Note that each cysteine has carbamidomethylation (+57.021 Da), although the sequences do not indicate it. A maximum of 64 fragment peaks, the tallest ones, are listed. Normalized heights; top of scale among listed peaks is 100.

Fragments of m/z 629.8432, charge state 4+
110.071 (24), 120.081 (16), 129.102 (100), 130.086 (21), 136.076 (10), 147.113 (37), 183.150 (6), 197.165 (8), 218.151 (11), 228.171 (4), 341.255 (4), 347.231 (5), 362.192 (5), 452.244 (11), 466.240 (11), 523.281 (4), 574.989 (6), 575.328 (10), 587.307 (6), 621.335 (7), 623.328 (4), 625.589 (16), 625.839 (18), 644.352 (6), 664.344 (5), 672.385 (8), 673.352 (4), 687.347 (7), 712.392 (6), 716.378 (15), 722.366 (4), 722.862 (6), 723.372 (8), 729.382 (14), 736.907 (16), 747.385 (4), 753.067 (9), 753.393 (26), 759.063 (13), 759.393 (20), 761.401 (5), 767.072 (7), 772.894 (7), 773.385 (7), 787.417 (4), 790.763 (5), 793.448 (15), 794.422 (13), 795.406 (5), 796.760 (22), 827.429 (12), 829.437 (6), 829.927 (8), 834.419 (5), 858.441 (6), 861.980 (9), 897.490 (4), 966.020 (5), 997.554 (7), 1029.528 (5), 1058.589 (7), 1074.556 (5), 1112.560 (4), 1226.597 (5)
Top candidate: KLQSEHAHLEATINQLRSELAK [confident]
Modified residues: none | Calculated monoisotopic mass: 2515.3507 Da | Precursor error: -2.8 ppm | Backbone bonds with an ion: 14 of 21 | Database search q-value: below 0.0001 | From protein: Early endosome antigen 1 (Eea1, Q8BL66) | Position in protein: 257-278 | Protein's organism: Mus musculus | Observed mass: 2515.344 Da | Order not shown by the fragments: S4-E5, A11-T12, N14-E19
Interpreted peaks: {"y1-18": 129.10, "y1": 147.11, "imm(H)": 110.07, "y21^3": 796.76, "y1-17": 130.09, "y20^3 M+1": 759.39, "prec-17^4 M+1": 625.84, "prec-17^4": 625.59, "y13^2": 736.91, "y14^2": 793.45, "y19^3": 716.38, "b19^3": 729.38, "b7": 794.42, "y20^3": 759.06, "b8^2": 466.24, "y2": 218.15, "y15^3 M+1": 575.33, "y15^2": 861.98, "b6": 723.37, "y12^2": 672.39, "b20^3": 767.07, "y9": 1058.59, "y15^3": 574.99, "y17^3": 644.35, "b10^2": 587.31, "b6^2": 362.19, "y17^2": 966.02, "b21^3": 790.76, "b12-18^2": 664.34, "y16^2": 897.49, "b12^2": 673.35}

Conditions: The study covers Homo sapiens and Mus musculus. Conditions of this sample: strain: C57BL/6; material: cerebellum; genotype: wild type; extract: whole tissue lysate (8 M urea); method: Orbitrap Exploris 480. For digestion, trypsin was used. Fragmentation: HCD.